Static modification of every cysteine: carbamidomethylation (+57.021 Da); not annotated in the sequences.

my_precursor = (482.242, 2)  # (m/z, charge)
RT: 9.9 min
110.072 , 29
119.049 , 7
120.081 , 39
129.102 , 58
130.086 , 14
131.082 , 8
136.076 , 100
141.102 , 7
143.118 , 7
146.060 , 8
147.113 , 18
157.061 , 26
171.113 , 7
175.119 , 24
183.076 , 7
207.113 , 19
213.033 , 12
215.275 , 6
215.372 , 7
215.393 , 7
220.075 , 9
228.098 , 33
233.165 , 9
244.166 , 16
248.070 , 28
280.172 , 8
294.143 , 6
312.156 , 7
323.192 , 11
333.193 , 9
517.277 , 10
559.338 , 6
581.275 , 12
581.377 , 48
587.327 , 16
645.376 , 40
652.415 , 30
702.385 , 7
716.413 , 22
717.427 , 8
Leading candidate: SCAPLM[Oxidation]LR (high)
PTMs: oxidation on M6; Intensity explained: 28%; Cleavages seen: 3 of 7; Measured neutral mass: 962.469 Da; Stretches of unproven order: S1-C2, P4-L7
Interpreted peaks:
y1: 175.119
a2: 220.075
b2: 248.070
y5^2+: 323.192
y5-64: 581.377
y5: 645.376
y6-64: 652.415
y6: 716.413

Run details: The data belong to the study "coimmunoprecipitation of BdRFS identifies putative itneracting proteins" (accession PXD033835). Origin (species): Brachypodium distachyon. Enzyme used for proteolysis: trypsin. Instrument and fragmentation method: Q Exactive HF, HCD.